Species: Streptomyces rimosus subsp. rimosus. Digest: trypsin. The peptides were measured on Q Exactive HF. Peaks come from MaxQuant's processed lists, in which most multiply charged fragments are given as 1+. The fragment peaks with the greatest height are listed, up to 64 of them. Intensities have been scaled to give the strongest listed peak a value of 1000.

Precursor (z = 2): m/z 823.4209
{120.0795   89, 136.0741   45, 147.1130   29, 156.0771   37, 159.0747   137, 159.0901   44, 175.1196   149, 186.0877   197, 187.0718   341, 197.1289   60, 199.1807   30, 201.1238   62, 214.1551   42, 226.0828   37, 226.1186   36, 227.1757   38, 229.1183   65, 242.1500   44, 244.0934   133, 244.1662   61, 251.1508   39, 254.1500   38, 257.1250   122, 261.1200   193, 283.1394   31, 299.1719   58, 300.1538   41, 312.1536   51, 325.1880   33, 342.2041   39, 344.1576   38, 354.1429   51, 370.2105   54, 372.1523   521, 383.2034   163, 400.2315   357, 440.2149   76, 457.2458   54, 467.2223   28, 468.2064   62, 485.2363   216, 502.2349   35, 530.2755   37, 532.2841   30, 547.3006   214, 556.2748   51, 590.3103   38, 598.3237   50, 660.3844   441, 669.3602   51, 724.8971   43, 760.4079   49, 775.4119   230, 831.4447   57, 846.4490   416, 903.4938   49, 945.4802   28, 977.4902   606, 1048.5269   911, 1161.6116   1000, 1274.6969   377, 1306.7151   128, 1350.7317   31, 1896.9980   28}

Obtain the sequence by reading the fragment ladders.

In neutral form, the 2+ precursor at m/z 823.4209 has a mass of 1644.827 Da.

We read the y series from the C-terminus, starting from water plus a proton (19.018):
y1 175.1196: +156.1018 = R
y(n) 400.2315: +225.1119 = a gap, perhaps P + Q
y(n) 547.3006: +147.0691 = F
y(n) 660.3844: +113.0838 = L/I
y(n) 775.4119: +115.0275 = D
y(n) 846.4490: +71.0371 = A
y(n) 977.4902: +131.0412 = M
y(n) 1048.5269: +71.0367 = A
y(n) 1161.6116: +113.0847 = L/I
y(n) 1274.6969: +113.0853 = L/I
The whole peptide (MH+) lies 371.14 above the last y ion, matching residues not identified by this step

Start at 1.007 (a proton) and follow the b series from the N-terminus:
b(n) 187.0718: +186.0645 = a gap, perhaps W, or A + D, or E + G
b(n) 244.0934: +57.0216 = G
b(n) 372.1523: +128.0589 = Q
b(n) 485.2363: +113.0840 = L/I
b(n) 598.3237: +113.0874 = L/I
b(n) 669.3602: +71.0365 = A

Together the steps give (186.0645 Da)GQLLAMADLF(225.1119 Da)R, with each open stretch written as its mass. Read L as L or I.

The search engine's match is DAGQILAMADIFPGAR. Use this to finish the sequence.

186.0645: DA, 186.064 by calculation
225.1119: PGA, 225.111 by calculation
Its calculated mass is 1644.829 Da, and the precursor gives 1644.827.

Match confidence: very strong
Fragment matches: 175.1196 = y1 | 400.2315 = y4 | 547.3006 = y5 | 660.3844 = y6 | 775.4119 = y7 | 846.4490 = y8 | 977.4902 = y9 | 1048.5269 = y10 | 1161.6116 = y11 | 1274.6969 = y12 | 187.0718 = b2 | 244.0934 = b3 | 372.1523 = b4 | 485.2363 = b5 | 598.3237 = b6 | 669.3602 = b7 | 383.2034 = y4-17 | 530.2755 = y5-17 | 226.0828 = b3-18 | 354.1429 = b4-18 | 467.2223 = b5-18 | 468.2064 = b5-17 | 159.0747 = a2 | 344.1576 = a4 | 186.0877 = internal GQ | 199.1807 = internal IL-28 | 201.1238 = internal DI-28 | 214.1551 = internal QI-28 | 226.1186 = internal PGA | 227.1757 = internal IL | 229.1183 = internal DI | 242.1500 = internal QI | 257.1250 = internal AGQ | 299.1719 = internal GQI | 300.1538 = internal ADI | 370.2105 = internal AGQI | 120.0795 = imm. F